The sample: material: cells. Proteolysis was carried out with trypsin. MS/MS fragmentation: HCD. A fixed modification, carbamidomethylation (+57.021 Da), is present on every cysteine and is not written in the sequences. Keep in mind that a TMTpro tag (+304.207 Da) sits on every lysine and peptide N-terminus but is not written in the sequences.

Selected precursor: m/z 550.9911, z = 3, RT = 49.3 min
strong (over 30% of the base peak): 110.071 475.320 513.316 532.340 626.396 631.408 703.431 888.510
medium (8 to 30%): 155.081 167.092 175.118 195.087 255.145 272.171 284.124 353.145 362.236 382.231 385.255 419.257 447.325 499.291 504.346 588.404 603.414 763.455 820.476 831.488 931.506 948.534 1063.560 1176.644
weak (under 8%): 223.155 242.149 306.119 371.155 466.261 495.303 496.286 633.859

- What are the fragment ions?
  110.071 -> immonium H, 167.092 -> GH-CO internal, 175.118 -> y1, 195.087 -> GH internal, 242.149 -> IQ internal, 255.145 -> y2-NH3, 272.171 -> y2, 362.236 -> b1, 382.231 -> y6^2, 385.255 -> y3, 447.325 -> a2, 466.261 -> y8-NH3^2, 475.320 -> b2, 495.303 -> y4-H2O, 496.286 -> y4-NH3, 513.316 -> y4, 588.404 -> b3, 626.396 -> y5, 633.859 -> b9^2, 703.431 -> b4, 763.455 -> y6, 820.476 -> y7, 831.488 -> b5, 888.510 -> b6, 931.506 -> y8-NH3, 948.534 -> y8, 1063.560 -> y9, 1176.644 -> y10

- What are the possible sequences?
  GIIDQGHIQLPR
Estimated probability: 0.99

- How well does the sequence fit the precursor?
  The mass error is -1.4 ppm, as the calculated m/z is 550.9919.

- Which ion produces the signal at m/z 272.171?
  It is y2 at m/z 272.171: the last 2 residues (PR), charge 1+.